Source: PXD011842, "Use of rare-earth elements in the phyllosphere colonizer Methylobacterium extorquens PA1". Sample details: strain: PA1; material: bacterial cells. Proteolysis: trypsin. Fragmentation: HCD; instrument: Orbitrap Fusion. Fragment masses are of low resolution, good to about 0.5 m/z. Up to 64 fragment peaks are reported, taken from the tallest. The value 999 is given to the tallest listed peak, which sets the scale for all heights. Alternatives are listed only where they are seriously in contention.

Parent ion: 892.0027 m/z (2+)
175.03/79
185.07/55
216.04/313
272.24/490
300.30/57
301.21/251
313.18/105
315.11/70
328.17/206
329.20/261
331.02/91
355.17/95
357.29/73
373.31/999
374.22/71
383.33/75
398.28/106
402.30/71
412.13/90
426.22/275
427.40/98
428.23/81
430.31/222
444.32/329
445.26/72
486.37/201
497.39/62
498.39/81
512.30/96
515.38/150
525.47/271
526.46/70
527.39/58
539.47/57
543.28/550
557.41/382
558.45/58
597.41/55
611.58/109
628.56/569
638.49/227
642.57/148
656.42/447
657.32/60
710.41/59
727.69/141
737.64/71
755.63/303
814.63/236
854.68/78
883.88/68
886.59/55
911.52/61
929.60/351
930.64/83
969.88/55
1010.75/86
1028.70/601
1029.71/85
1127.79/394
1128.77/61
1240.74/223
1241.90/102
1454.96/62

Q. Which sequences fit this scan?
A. SGAIDVLVVDSVAALTPR [almost certain, 99%]

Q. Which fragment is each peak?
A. {"y3": 373.31, "y10": 1028.70, "y6": 628.56, "b6": 543.28, "y2": 272.24, "b7": 656.42, "y11": 1127.79, "y5": 557.41, "y9": 929.60, "b5": 444.32, "b3": 216.04, "b8": 755.63, "b5-H2O": 426.22, "b6-H2O": 525.47, "b4": 329.20, "a4": 301.21, "y8": 814.63, "b7-H2O": 638.49, "y12": 1240.74, "y4": 486.37, "a6": 515.38, "y7 or a8": 727.69, "y6-NH3": 611.58, "y12 iso1": 1241.90, "b5-H2O iso1": 427.40, "y3-H2O": 355.17, "y10-H2O": 1010.75, "y10 iso1": 1029.71, "y9 iso1": 930.64, "y1": 175.03, "b9": 854.68, "b5 iso1": 445.26, "b8-H2O": 737.64, "y3 iso1": 374.22, "b6-H2O iso1": 526.46, "y14": 1454.96, "y11 iso1": 1128.77, "y9-H2O": 911.52, "b7 iso1": 657.32, "y7-NH3": 710.41, "y5 iso1": 558.45, "y5-H2O": 539.47}

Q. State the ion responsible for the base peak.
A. Assignment for m/z 373.31: y3, i.e. the last 3 residues (TPR), charge 1+.

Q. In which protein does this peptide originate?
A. Protein RecA (recA, A0A1S1P431), residues 151 to 168.

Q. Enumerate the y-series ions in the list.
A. y1, y2, y3, y4, y5, y6, y8, y9, y10, y11, y12 and y14.

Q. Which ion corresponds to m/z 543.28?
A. For m/z 543.28, the assignment is b6: the first 6 residues (SGAIDV), charge 1+.